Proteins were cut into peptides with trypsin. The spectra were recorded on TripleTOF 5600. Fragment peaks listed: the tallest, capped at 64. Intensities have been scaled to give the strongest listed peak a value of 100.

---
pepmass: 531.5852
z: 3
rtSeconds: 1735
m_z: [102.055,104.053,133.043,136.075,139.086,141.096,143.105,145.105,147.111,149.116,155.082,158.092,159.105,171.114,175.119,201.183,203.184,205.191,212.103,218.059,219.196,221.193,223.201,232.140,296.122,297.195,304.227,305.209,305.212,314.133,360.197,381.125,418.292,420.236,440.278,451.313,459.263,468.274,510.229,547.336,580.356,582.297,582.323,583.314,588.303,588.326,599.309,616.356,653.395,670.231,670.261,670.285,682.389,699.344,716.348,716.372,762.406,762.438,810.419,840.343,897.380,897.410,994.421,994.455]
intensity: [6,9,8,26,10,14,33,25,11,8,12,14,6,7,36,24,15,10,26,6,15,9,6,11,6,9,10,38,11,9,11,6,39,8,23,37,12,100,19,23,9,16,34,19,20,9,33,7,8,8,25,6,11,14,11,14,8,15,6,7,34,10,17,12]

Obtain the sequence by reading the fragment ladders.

Neutral mass 1591.734 Da (precursor m/z 531.5852, 3+).

Stepping through the y ions from the C-terminus, beginning from water plus a proton (19.018):
y1 175.119: +156.101 = R
y? 510.229: +335.110 = a gap of unknown composition
y? 670.261: +160.032 = C(+57.02)
y? 897.380: +227.119 = a gap that fits A + R, or L/I + N, or Q + V (order open)
Last y ion to MH+: 695.36 = a gap of unknown composition

b-ion series, N-terminus onward, starting at 1.007 (a proton):
b1 468.274: +467.267 = Y with the terminal +304.21
b2 599.309: +131.035 = M
b? 810.419: +211.110 = a gap that fits N + P (order open)

Across the two ladders, b 599.309 to the complement of y 897.380: 97.06 = P
Across the two ladders, b 810.419 to the complement of y 897.380: 114.05 = a mass that would fit N, or G + G
Across the two ladders, b 810.419 to the complement of y 670.261: 113.07 = L/I

Partial sequence: (itraq8)-YMP(114.05 Da)LC(cam)(335.110 Da)R. Leu and Ile weigh the same, so both are written L.

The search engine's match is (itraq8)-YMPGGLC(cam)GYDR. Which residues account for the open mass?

The gap of 114.05 is GG, calculated 114.043.
The gap of 335.110 is GYD, calculated 335.112.
Calculated mass 1591.743 Da; observed 1591.734 Da.

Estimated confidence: 99%
Marked peaks: 104.053 = immonium M; 133.043 = immonium C(cam); 136.075 = immonium Y; 158.092 = y1-NH3; 175.119 = y1; 212.103 = internal PGG; 305.212 = whole tag; 381.125 = internal C(cam)GY; 440.278 = a1; 468.274 = b1; 510.229 = y4; 599.309 = b2; 670.261 = y5; 810.419 = b5; 897.380 = y8; 994.455 = y9